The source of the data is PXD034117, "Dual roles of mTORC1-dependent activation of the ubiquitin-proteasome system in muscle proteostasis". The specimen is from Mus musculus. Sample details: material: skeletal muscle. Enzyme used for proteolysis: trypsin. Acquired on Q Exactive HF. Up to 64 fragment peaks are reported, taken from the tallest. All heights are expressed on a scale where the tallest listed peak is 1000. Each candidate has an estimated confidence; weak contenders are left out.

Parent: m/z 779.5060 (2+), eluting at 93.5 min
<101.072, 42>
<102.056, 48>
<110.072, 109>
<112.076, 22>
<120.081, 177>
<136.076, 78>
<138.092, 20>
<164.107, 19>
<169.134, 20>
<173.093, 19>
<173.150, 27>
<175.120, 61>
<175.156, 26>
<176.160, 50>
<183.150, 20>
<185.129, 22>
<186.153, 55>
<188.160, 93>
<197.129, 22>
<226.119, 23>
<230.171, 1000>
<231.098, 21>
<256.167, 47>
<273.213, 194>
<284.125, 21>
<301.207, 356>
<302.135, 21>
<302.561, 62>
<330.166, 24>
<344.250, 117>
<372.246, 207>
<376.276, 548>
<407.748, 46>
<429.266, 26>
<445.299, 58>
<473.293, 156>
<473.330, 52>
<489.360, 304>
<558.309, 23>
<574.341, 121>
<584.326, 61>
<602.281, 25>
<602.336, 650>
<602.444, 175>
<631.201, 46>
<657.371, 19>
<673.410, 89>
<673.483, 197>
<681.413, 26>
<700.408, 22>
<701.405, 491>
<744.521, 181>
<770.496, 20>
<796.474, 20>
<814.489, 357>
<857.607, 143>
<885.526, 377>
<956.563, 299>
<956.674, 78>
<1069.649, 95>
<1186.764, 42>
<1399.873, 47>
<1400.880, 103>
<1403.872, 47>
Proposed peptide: [TMT6plex]-AATEVLAALLK[TMT6plex]
Estimated confidence: 99%
Modifications: a TMT 6/10/11-plex tag on the N-terminus and a TMT 6/10/11-plex tag on K11 | Formula: C66[13C]8H130N14[15N]2O19 | Theoretical neutral mass: 1556.9907 Da | Error: +4.3 ppm | Protein: Cytosolic carboxypeptidase 4 (Agbl1, Q09M05) | Protein's organism: Mus musculus | Precursor neutral mass: 1556.997 Da | Stretches of unproven order: none
Peaks accounted for: 102.056 (immonium E); 173.093 (int AT); 185.129 (int LA); 230.171 (whole tag); 231.098 (int TE); 256.167 (int LAA); 273.213 (a1); 284.125 (int ATE-H2O); 301.207 (b1); 302.135 (int ATE); 330.166 (int TEV); 344.250 (a2); 372.246 (b2); 376.276 (y1); 445.299 (a3); 473.293 (b3); 489.360 (y2); 574.341 (a4); 584.326 (b4-H2O); 602.336 (b4); 602.444 (y3); 673.410 (a5); 673.483 (y4); 701.405 (b5); 744.521 (y5); 770.496 (prec-H2O++); 796.474 (b6-H2O); 814.489 (b6); 857.607 (y6); 885.526 (b7); 956.563 (b8); 956.674 (y7); 1069.649 (b9); 1186.764 (y9)